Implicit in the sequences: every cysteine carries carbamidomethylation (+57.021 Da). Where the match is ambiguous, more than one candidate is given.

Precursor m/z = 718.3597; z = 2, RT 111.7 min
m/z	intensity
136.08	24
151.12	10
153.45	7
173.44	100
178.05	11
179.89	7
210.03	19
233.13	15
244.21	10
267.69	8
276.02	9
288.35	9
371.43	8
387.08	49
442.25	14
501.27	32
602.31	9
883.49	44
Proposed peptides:
* [Acetyl]-SYPYPALTPEQK (probable)
Mods: acetylation on the N-terminus
Calculated monoisotopic mass: 1434.7031 Da
Explained intensity: 32%
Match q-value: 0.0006
Protein: Fructose-bisphosphate aldolase (Aldoart2, A6ZI47)
Peak labels:
m/z 501.27: y4
m/z 602.31: y5
m/z 883.49: y8
m/z 442.25: y8^2
m/z 136.08: immonium Y

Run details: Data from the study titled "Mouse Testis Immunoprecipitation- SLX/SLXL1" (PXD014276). The sample was obtained from Mus musculus. Experimental condition: material: testis lysate; treatment: SLX/SLXL1 antibody immunoprecipitation. The digesting enzyme was trypsin. Tandem mass spectra were obtained by HCD.